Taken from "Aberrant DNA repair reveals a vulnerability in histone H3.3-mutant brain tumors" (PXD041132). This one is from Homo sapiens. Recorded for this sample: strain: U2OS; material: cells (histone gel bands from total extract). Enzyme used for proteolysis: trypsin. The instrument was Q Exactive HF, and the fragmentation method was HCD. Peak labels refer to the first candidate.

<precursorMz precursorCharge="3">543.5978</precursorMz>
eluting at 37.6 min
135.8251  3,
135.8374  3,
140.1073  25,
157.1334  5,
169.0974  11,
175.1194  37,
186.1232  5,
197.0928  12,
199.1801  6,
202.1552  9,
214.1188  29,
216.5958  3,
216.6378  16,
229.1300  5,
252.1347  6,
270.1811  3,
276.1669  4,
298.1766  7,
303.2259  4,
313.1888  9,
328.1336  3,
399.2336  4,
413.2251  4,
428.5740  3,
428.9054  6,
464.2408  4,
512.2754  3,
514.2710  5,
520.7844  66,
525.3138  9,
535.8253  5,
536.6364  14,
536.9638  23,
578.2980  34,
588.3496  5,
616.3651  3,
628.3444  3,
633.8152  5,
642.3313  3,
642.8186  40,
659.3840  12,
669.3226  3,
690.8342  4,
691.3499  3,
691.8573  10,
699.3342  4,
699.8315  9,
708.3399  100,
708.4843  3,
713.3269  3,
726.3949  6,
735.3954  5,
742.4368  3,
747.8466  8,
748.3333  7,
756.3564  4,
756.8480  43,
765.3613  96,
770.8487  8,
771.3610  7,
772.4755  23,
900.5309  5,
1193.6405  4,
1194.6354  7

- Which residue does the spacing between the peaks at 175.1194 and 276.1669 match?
  The residue matching the gap of 101.0475 is threonine (T), residue mass 101.0477.

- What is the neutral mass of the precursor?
  Subtract 1.00728 from the m/z and multiply the result by 3: 1627.772 Da.

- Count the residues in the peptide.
  The peptide has 13 residues.

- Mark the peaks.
  175.1194 y1; 186.1232 a2; 197.0928 b2-NH3; 214.1188 b2; 276.1669 y2; 328.1336 b3-NH3; 399.2336 int. LRE; 413.2251 y3; 464.2408 y7++; 512.2754 y8-NH3++; 514.2710 y4; 520.7844 y8++; 578.2980 y9++; 633.8152 y10-H2O++; 642.3313 y5; 642.8186 y10++; 699.3342 y11-H2O++; 699.8315 y11-NH3++; 708.3399 y11++; 756.3564 y12-H2O++; 756.8480 y12-NH3++; 765.3613 y12++

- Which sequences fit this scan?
  * VNMEDLREQTHTR [99%]

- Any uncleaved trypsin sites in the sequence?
  Total missed: 1 (after R7).